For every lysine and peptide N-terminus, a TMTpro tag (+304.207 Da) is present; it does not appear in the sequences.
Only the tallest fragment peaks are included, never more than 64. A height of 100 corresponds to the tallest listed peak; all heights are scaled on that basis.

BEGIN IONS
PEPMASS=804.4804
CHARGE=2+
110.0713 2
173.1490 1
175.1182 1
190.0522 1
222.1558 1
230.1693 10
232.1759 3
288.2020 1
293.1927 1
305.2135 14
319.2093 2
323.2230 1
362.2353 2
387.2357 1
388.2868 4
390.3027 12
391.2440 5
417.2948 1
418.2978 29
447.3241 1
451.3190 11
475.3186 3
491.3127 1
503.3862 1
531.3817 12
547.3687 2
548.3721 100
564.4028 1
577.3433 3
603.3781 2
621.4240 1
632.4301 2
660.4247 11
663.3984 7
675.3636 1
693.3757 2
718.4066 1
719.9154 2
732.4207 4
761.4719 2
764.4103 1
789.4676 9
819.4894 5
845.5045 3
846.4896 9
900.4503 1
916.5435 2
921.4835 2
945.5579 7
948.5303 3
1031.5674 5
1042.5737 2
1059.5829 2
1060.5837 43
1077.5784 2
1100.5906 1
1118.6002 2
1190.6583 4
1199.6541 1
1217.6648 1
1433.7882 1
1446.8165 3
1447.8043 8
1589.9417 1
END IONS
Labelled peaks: y1 = 451.32, y2 = 548.37, y3 = 663.40, y5 = 819.49, y6 = 948.53, y7 = 1077.58, y8 = 1190.66, b1 = 418.30, b2 = 531.38, b3 = 660.42, b4 = 789.47, b5 = 846.49, b6 = 945.56, b7 = 1060.58, b7-H2O = 1042.57, a1 = 390.30, a2 = 503.39, a3 = 632.43, a4 = 761.47, tag ion = 305.21
Call: ILQ[Deamidated]EGVDPK (99%)
Formula: C60[13C]14H124N12[15N]4O22 | Theoretical neutral mass: 1606.9427 Da | Intensity explained: 74% | Backbone bonds with an ion: 8 of 8 | Protein match: Trifunctional enzyme subunit alpha, mitochondrial (Hadha, Q8BMS1) | Organism: Mus musculus | Measured neutral mass: 1606.946 Da | Order not shown by the fragments: none

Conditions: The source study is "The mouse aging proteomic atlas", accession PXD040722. In terms of species, the sample is from Mus musculus. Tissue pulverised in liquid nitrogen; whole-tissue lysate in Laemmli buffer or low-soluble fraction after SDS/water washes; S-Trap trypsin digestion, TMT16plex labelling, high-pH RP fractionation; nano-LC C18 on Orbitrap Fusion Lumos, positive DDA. The proteins underwent trypsin digestion. MS instrument: Orbitrap Fusion Lumos.